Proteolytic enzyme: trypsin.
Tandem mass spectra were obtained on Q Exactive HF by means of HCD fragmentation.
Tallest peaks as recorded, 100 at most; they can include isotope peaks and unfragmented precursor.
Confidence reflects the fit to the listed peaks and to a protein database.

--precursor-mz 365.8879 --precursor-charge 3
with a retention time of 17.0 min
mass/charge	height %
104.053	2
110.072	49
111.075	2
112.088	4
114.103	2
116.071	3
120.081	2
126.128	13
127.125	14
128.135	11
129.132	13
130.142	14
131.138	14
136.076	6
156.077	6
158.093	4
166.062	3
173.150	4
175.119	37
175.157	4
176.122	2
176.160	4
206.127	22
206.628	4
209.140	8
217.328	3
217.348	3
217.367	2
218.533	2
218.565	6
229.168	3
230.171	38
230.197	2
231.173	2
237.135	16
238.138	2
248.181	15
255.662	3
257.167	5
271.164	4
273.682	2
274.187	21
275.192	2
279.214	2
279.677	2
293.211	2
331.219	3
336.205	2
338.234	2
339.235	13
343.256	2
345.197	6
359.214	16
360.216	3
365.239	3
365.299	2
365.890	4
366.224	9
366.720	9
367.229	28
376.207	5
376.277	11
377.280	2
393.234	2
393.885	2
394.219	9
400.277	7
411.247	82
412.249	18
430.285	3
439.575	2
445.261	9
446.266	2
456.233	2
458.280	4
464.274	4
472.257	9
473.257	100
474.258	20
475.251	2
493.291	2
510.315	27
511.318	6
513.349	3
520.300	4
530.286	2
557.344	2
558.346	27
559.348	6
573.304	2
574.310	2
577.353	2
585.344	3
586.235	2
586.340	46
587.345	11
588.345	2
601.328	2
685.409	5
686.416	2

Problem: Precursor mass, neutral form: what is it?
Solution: Computed: 1094.642 Da. Method: (m/z − 1.00728) × 3.

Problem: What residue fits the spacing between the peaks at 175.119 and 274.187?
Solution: The gap is 99.068, which matches valine (V), residue mass 99.068.

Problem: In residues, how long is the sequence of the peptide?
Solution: 7 amino acid residues.

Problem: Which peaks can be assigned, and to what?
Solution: 473.257 -> b2, 411.247 -> y3, 110.072 -> immonium H, 586.340 -> b3, 230.171 -> intact tag, 175.119 -> y1, 510.315 -> y4, 558.346 -> a3, 206.127 -> y3²⁺, 274.187 -> y2, 474.258 -> b2 iso1, 412.249 -> y3 iso1, 237.135 -> int VH, 359.214 -> b1, 130.142 -> reporter, 131.138 -> reporter, 127.125 -> reporter, 129.132 -> reporter, 126.128 -> reporter, 587.345 -> b3 iso1, 128.135 -> reporter, 445.261 -> a2, 394.219 -> y3-NH3, 209.140 -> int VH-CO, 559.348 -> a3 iso1, 511.318 -> y4 iso1, 685.409 -> b4, 365.890 -> p³⁺, 206.628 -> y3²⁺ iso1, 158.093 -> y1-NH3, 112.088 -> immonium R-NH3, 331.219 -> a1, 360.216 -> b1 iso1, 255.662 -> y4²⁺, 111.075 -> immonium H iso1, 275.192 -> y2 iso1, 588.345 -> b3 iso2, 336.205 -> int VHV, 238.138 -> int VH iso1, 446.266 -> a2 iso1, 456.233 -> b2-NH3, 176.122 -> y1 iso1, 231.173 -> intact tag iso1, 393.234 -> y3-H2O, 686.416 -> b4 iso1, 493.291 -> y4-NH3

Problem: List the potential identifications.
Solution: [TMT6plex]-ENIVHVR
Assignment confidence: 0.99

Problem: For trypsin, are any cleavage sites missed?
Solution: There are none.

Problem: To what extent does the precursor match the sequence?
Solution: Referenced to the computed m/z of 365.8873, the error is +1.8 ppm.

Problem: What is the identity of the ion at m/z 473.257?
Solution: The peak at m/z 473.257 belongs to b2, i.e. the first 2 residues (EN), charge 1+.